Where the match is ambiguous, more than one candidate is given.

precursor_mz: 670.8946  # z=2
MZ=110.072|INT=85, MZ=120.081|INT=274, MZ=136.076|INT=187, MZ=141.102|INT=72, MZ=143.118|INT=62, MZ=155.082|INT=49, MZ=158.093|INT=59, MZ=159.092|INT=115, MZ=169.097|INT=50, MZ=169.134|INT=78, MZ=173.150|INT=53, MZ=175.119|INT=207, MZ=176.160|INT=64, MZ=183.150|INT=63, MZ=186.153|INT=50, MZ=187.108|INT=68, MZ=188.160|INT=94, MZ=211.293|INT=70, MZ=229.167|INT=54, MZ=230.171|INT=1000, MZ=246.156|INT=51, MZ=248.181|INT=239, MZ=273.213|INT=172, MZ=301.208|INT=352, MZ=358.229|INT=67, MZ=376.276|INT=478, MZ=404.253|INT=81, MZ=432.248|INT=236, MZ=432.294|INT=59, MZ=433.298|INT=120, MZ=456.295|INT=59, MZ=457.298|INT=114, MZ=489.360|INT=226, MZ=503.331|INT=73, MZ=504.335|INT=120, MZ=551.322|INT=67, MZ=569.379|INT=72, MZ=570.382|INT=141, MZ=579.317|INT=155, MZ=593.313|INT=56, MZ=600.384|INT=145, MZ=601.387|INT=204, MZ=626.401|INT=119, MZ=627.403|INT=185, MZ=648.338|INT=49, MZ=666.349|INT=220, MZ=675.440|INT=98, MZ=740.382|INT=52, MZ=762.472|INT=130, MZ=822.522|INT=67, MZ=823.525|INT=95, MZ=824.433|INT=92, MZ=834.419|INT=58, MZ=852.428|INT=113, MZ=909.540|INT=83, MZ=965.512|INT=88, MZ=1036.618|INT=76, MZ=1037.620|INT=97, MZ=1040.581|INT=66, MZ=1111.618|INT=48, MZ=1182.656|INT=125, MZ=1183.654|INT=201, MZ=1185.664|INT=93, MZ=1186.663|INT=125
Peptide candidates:
#1 (tmt)-AMFSWLK(tmt) (99%)
PTMs: a TMT 6/10/11-plex tag on the N-terminus and a TMT 6/10/11-plex tag on K7; Chemical formula: C59[13C]8H103N11[15N]2O13S; Theoretical neutral mass: 1339.7728 Da; Precursor neutral mass: 1339.775 Da; Order taken from the database: none
Marked peaks: y1 at 376.276, y2 at 489.360, y3 at 675.440, y4 at 762.472, y5 at 909.540, y6 at 1040.581, b1 at 301.208, b2 at 432.248, b3 at 579.317, b4 at 666.349, b5 at 852.428, b6 at 965.512, b4-H2O at 648.338, b5-H2O at 834.419, a1 at 273.213, a2 at 404.253, a3 at 551.322, a5 at 824.433, Imm-F at 120.081, Imm-W at 159.092, whole tag at 230.171
Looks chimeric with: (tmt)-QVIGPVVDVEFPAGK(tmt)/3 at m/z 671.73, with y2 at 433.298, b2 at 457.298, y3 at 504.335, b3 at 570.382, y4 at 601.387, b4 at 627.403, b6 at 823.525, b8 at 1037.620

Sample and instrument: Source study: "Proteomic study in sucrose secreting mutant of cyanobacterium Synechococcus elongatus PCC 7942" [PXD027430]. Source species: Synechococcus elongatus PCC 7942 = FACHB-805. Experimental condition: strain: PCC 7942. The peptides result from digestion with trypsin. The data come from Q Exactive HF.